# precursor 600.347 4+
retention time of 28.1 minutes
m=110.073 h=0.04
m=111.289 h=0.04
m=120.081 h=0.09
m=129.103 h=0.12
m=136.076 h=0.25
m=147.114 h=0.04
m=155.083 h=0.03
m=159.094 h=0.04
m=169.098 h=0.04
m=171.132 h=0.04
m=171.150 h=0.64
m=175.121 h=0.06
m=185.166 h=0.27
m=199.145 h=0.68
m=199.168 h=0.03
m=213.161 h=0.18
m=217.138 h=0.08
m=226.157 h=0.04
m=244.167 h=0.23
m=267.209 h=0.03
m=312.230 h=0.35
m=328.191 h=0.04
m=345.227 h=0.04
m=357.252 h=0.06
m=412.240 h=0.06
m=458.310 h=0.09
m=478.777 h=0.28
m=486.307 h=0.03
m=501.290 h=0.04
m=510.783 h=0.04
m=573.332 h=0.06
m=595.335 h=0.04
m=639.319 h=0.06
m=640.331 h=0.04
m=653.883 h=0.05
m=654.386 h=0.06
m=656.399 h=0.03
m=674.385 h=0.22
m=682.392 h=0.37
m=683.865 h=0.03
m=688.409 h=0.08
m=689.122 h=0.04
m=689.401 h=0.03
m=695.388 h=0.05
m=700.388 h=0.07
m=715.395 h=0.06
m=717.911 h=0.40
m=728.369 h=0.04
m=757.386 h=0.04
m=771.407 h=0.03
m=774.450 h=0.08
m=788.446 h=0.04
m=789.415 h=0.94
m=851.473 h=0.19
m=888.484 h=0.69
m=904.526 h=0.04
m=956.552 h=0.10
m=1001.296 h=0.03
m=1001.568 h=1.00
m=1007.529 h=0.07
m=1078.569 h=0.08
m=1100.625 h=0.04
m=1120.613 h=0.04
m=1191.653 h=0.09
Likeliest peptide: IVKEAFYIAGSGRPGPVAIDLPK
ID confidence: 99%
Matched intensity: 28%; Source protein: Acetolactate synthase (DEACI_2331, A0A8S0WP40); Protein positions: 154-176; Taxon: Acididesulfobacillus acetoxydans; Order not shown by the fragments: I1-V2, E4-F6, S11-V17, A18-D20
Fragment assignments: 120.081: imm(F), 129.103: y1-H2O, 136.076: imm(Y), 147.114: y1, 171.132: b3^2, 185.166: a2, 213.161: b2, 226.157: y2-H2O, 244.167: y2, 357.252: y3, 653.883: y13^2, 654.386: y13^2+i, 656.399: y6, 682.392: y14^2, 688.409: b6, 717.911: y15^2, 774.450: y16^2, 851.473: b7
Likely also present: VVLVDTDIGLR (2+), giving 175.121: y1, 199.145: b2, 312.230: b3, 345.227: y3, 458.310: y4, 674.385: y6, 789.415: y7, 888.484: y8, 1001.568: y9

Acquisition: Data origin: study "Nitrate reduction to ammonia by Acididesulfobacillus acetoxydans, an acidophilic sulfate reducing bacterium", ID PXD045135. Sample from Acididesulfobacillus acetoxydans. Conditions of this sample: strain: DSM 29876; material: cells; medium: anoxic basal medium with glycerol and yeast extract; time: mid-exponential phase; treatment: sulfate as electron acceptor (20 mM sulfate). The protein sample was treated with trypsin for digestion. These are HCD spectra acquired on Orbitrap Exploris 480.